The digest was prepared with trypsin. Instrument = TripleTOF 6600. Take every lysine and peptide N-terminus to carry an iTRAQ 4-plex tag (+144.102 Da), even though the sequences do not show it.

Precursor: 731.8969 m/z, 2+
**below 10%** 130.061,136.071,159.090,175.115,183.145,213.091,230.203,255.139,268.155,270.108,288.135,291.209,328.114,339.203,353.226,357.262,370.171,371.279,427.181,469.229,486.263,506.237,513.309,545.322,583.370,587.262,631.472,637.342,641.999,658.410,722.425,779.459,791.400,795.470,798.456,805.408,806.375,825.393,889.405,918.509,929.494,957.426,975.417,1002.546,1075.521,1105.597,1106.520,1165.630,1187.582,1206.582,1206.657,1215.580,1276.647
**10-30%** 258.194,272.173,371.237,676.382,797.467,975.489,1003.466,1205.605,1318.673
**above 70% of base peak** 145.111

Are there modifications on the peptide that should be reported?
No modification to report.

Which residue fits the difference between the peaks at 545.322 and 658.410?
Delta = 113.088; match: leucine or isoleucine (L/I) (residue mass 113.084).

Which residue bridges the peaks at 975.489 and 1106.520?
Spacing 131.031 -> methionine (M), residue mass 131.040.

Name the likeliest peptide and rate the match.
1. IVMGLFGDDVPR 0.99

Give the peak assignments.
y1 +R 175.115
y2 +P 272.173
y3 +V 371.237
y4 +D 486.263
y7 +FGD 805.408
y9 +GL 975.489
y10 +M 1106.520
y11 +V 1205.605
b1 +I 258.194
b2 +V 357.262
b4 +MG 545.322
b5 +L 658.410
y2-NH3 255.139
y3-H2O 353.226
y4-NH3 469.229
y11-H2O 1187.582
a1 230.203
internal VMG 288.135
internal DDVP 427.181
whole tag 145.111
Probably co-isolated: LLPGGASGPLLAPDDYPQIR (3+, m/z 732.07): b2 371.279, y4 513.309, y5 676.382, y6 791.400, b8 797.467